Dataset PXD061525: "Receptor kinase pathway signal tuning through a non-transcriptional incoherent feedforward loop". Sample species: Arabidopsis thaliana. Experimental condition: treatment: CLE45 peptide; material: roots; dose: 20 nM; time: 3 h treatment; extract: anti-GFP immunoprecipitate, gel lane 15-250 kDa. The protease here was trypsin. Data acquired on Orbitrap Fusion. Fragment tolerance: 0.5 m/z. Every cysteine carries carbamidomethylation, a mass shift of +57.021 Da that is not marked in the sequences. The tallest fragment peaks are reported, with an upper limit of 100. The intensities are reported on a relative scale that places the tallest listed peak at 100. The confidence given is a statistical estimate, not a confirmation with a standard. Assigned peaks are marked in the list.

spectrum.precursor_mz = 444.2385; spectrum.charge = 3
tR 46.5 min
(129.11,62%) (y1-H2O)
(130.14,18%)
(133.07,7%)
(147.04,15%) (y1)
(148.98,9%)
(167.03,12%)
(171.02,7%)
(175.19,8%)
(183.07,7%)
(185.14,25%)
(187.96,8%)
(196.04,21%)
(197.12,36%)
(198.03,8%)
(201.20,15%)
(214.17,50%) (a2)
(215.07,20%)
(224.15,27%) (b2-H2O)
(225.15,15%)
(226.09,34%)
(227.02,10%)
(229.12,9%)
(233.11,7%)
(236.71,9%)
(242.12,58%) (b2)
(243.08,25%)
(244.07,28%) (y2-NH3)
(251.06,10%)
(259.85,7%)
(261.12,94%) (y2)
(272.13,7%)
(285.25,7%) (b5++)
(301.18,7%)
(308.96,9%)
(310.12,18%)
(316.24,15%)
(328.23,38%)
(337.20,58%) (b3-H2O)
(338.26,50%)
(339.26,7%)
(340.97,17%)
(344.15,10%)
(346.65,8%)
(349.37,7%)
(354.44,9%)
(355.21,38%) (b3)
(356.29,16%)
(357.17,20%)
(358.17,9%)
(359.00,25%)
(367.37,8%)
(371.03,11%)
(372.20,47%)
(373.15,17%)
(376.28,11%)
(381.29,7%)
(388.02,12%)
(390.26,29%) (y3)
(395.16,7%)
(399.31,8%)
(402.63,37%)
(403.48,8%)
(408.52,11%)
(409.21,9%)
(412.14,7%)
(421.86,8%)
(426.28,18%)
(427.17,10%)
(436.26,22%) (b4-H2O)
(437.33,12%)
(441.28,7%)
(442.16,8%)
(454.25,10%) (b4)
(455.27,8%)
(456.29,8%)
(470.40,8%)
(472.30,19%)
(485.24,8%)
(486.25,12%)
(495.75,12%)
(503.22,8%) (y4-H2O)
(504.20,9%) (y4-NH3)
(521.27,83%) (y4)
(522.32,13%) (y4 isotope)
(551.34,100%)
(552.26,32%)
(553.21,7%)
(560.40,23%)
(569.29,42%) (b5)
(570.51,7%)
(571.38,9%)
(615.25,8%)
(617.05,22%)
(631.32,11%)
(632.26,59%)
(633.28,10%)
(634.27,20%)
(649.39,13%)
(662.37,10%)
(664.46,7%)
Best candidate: QILVDLQMENK (high)
PTMs: none
Calculated mass: 1329.6962 Da
Precursor error: -1.9 ppm
Backbone bonds with an ion: 8 of 10
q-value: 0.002